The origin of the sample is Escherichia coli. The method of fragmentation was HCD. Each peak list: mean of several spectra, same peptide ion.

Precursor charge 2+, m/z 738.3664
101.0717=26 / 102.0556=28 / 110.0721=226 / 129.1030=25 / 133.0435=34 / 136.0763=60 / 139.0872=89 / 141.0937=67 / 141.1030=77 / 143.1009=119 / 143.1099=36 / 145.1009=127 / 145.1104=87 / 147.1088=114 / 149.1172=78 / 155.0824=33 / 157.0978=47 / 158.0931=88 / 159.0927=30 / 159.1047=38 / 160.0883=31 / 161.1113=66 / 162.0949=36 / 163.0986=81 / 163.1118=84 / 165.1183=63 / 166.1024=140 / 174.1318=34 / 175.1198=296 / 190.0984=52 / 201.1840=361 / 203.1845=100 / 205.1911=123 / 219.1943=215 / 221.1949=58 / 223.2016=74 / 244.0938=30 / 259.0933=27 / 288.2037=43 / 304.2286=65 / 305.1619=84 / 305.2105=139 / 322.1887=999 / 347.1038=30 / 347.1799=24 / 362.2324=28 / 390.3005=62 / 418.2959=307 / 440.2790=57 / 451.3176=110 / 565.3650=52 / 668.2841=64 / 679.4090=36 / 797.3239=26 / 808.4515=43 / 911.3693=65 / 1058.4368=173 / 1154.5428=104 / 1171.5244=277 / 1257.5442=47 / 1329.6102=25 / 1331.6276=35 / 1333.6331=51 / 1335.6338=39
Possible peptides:
1. (itraq8)-LFNEC(cam)ADFR 99%
Mods: an iTRAQ 8-plex tag on the N-terminus and carbamidomethylation on C5
Chemical formula: C58[13C]7H98N17[15N]O19S
Share of listed intensity explained: 42%
Species: Escherichia coli
Fragment ions:
- immonium E, 102.0556
- immonium C(cam), 133.0435
- y1-NH3+, 158.0931
- y1+, 175.1198
- y2-NH3+, 305.1619
- tag ion, 305.2105
- y2+, 322.1887
- internal C(cam)AD, 347.1038
- a1+, 390.3005
- b1+, 418.2959
- b2+, 565.3650
- y5+, 668.2841
- b3+, 679.4090
- y6+, 797.3239
- b4+, 808.4515
- y7+, 911.3693
- y8+, 1058.4368
- b7+, 1154.5428